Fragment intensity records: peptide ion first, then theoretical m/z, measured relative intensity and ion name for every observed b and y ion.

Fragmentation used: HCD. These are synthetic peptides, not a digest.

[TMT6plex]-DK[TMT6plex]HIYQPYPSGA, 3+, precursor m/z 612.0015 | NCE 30
147.0764;4 y2
234.1084;6 y3
331.1612;46 y4
345.1971;4 b1
420.2606;15 b3(2+)
476.8026;17 b4(2+)
494.2245;1 y5
558.3343;26 b5(2+)
591.2773;2 y6
622.3636;100 b6(2+)
670.8900;12 b7(2+)
752.4216;33 b8(2+)
952.5980;1 b4
1115.6614;1 b5

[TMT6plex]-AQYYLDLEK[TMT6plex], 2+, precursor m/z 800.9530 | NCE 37
301.2073;73 b1
376.2757;74 y1
429.2659;100 b2
505.3183;34 y2
592.3292;73 b3
618.4024;88 y3
733.4293;38 y4
755.3926;61 b4
846.5134;30 y5
868.4766;24 b5
983.5035;92 b6
1009.5767;25 y6
1096.5876;15 b7
1172.6400;16 y7
1225.6302;14 b8
1300.6986;9 y8

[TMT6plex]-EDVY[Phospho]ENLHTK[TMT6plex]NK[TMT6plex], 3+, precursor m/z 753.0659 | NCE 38
359.2128;46 b1
376.2757;47 y1
424.2919;19 y3(2+)
474.2397;100 b2
474.8158;50 y4(2+)
490.3187;38 y2
543.3452;70 y5(2+)
573.3082;32 b3
599.8873;19 y6(2+)
655.2868;7 b8(2+)
656.9087;25 y7(2+)
816.3378;12 b4
842.9448;7 y9(2+)
847.5765;17 y3
892.4791;20 y10(2+)
941.4611;13 b11(2+)
945.3804;19 b5
948.6243;28 y4
949.9925;7 y11(2+)
1059.4233;29 b6
1085.6831;8 y5
1172.5074;16 b7
1309.5663;5 b8

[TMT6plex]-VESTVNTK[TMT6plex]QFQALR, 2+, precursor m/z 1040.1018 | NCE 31
175.1190;100 y1
288.2030;16 y2
329.2386;97 b1
359.2401;21 y3
458.2812;96 b2
487.2987;22 y4
545.3132;35 b3
610.8693;7 y8(2+)
634.3671;25 y5
646.3609;38 b4
659.3926;11 b8(2+)
667.8907;15 y9(2+)
717.4249;22 y10(2+)
745.4293;56 b5
762.4257;34 y6
767.9488;16 y11(2+)
796.9561;10 b10(2+)
811.4648;94 y12(2+)
859.4723;31 b6
860.9854;30 b11(2+)
875.9861;33 y13(2+)
896.5039;45 b12(2+)
953.0460;75 b13(2+)
960.5200;24 b7
1119.6836;30 y7
1220.7313;29 y8
1317.7778;27 b8
1334.7742;73 y9
1433.8427;29 y10
1445.8364;20 b9
1534.8903;23 y11
1592.9048;10 b10
1621.9224;46 y12
1720.9634;16 b11
1750.9650;55 y13
1792.0005;9 b12
1905.0846;26 b13

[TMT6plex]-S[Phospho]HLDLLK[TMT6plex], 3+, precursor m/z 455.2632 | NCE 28
245.1835;3 y2(2+)
267.6174;16 b2(2+)
301.7256;2 y3(2+)
324.1594;8 b3(2+)
376.2757;82 y1
381.6729;100 b4(2+)
397.1686;2 b1
415.7811;1 y5(2+)
438.2149;27 b5(2+)
489.3598;70 y2
494.7570;2 b6(2+)
534.2275;12 b2
602.4438;32 y3
647.3115;2 b3
717.4708;33 y4
762.3385;11 b4
830.5549;1 y5
875.4225;4 b5

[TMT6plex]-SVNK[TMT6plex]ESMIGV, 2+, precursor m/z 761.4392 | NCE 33
175.1077;1 y2
288.1918;2 y3
317.2022;8 b1
416.2707;5 b2
508.8107;19 b5(2+)
530.3136;3 b3
552.3267;26 b6(2+)
603.3417;3 y9(2+)
617.8469;100 b7(2+)
674.3890;99 b8(2+)
702.8997;38 b9(2+)
992.5648;2 y7
1016.6141;2 b5
1103.6461;2 b6
1106.6077;4 y8
1205.6761;3 y9
1234.6865;2 b7

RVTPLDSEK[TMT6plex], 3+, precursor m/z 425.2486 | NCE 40
179.1159;2 b3(2+)
253.1628;2 y2(2+)
256.1768;13 b2
357.2245;100 b3
376.2757;99 y1
505.3183;21 y2
567.3613;9 b5
592.3503;19 y3
682.3882;19 b6
707.3773;11 y4

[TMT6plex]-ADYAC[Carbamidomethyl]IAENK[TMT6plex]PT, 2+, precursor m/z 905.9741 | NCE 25
217.1183;2 y2
301.2073;7 b1
416.2343;30 b2
574.3762;5 y3
579.2976;7 b3
650.3347;8 b4
688.4191;10 y4
797.9186;100 b10(2+)
810.3654;6 b5
817.4617;6 y5
846.4450;6 b11(2+)
888.4988;11 y6
923.4494;7 b6
994.4865;5 b7
1001.5829;3 y7
1123.5292;6 b8
1161.6135;4 y8
1232.6506;4 y9
1237.5720;3 b9
1395.7140;9 y10
1510.7410;2 y11

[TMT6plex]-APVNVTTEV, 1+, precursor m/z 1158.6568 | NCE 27
301.2073;70 b1
398.2601;6 b2
449.2242;3 y4
497.3285;41 b3
548.2926;2 y5
611.3714;50 b4
662.3356;3 y6
710.4398;100 b5
811.4875;58 b6
858.4567;66 y8
912.5352;38 b7
1041.5778;74 b8

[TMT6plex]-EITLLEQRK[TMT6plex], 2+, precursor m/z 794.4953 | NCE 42
359.2128;100 b1
376.2757;92 y1
472.2969;34 b2
532.3768;4 y2
573.3445;50 b3
606.8611;3 b8(2+)
615.3926;4 y8(2+)
660.4354;30 y3
686.4286;37 b4
789.4780;7 y4
799.5127;22 b5
902.5621;6 y5
928.5552;16 b6
1015.6461;6 y6
1056.6139;6 b7
1116.6938;12 y7
1212.7150;8 b8
1229.7778;12 y8

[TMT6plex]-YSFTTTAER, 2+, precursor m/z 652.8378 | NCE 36
175.1190;100 y1
304.1616;7 y2
375.1987;11 y3
393.2336;35 b1
476.2463;9 y4
480.2656;34 b2
577.2940;9 y5
627.3340;35 b3
678.3417;9 y6
728.3817;30 b4
825.4101;11 y7
829.4293;20 b5
912.4421;46 y8
930.4770;16 b6
1001.5141;9 b7
1130.5568;17 b8

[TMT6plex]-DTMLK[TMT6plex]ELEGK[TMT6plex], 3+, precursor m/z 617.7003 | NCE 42
345.1971;86 b1
376.2757;44 y1
433.2972;100 y2
446.2448;45 b2
524.3173;26 b5(2+)
562.3398;50 y3
577.2853;64 b3
581.3658;15 y6(2+)
588.8386;57 b6(2+)
637.9078;14 y7(2+)
645.3806;24 b7(2+)
675.4238;48 y4
690.3694;41 b4
703.4281;16 y8(2+)
709.9019;26 b8(2+)
738.4127;4 b9(2+)
753.9519;29 y9(2+)
804.4664;43 y5

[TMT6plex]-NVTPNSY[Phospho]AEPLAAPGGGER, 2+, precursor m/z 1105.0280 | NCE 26
175.1190;13 y1
304.1616;2 y2
344.2131;18 b1
361.1830;5 y3
418.2045;4 y4
443.2816;56 b2
475.2259;2 y5
544.3292;100 b3
572.2787;83 y6
643.3158;35 y7
714.3529;17 y8
755.4249;6 b5
833.3671;4 y16(2+)
842.4570;4 b6
924.4897;59 y10
1053.5323;5 y11
1085.4866;2 b7
1124.5695;6 y12
1156.5237;5 b8
1285.5663;40 b9
1367.5991;3 y13
1454.6311;5 y14
1495.7031;7 b11
1566.7402;15 b12
1568.6741;4 y15
1637.7773;28 b13
1665.7268;45 y16
1766.7745;15 y17
1865.8429;5 y18

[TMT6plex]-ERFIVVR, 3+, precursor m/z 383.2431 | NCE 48
175.1190;100 y1
258.1606;78 b2(2+)
274.1874;20 y2
331.6948;13 b3(2+)
359.2128;18 b1
373.2558;25 y3
388.2368;4 b4(2+)
395.2583;1 y6(2+)
486.3398;9 y4
515.3139;2 b2
633.4083;6 y5
662.3823;1 b3